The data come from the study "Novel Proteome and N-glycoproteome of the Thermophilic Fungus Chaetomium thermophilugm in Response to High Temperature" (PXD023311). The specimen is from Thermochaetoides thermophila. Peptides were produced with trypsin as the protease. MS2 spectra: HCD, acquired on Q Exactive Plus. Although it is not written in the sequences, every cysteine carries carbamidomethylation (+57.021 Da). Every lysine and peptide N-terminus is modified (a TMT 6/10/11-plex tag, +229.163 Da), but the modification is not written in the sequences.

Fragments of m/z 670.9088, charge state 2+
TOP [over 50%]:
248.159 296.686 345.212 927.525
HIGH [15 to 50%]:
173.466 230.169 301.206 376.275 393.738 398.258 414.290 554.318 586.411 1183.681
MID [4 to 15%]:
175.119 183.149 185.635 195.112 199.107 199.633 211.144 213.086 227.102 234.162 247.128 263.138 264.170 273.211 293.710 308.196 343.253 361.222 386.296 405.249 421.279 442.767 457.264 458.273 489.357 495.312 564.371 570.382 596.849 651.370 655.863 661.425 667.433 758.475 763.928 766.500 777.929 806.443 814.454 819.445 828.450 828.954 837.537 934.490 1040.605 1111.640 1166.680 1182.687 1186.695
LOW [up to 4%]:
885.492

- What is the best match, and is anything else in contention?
  * ALPGVVALSER - 99%

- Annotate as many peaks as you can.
  927.525 -> y9; 301.206 -> b1; 414.290 -> b2; 230.169 -> cleaved tag; 175.119 -> y1; 1040.605 -> y10; 667.433 -> b5; 837.537 -> b7; 273.211 -> a1; 386.296 -> a2; 766.500 -> b6

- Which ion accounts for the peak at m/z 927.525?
  The ion observed at m/z 927.525 is y9. It represents the last 9 residues (PGVVALSER), charge 1+.

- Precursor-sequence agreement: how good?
  Compared with the calculated m/z (670.9086), the error amounts to +0.3 ppm.

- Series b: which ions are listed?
  b1, b2, b5, b6 and b7.

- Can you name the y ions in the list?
  y1, y9 and y10.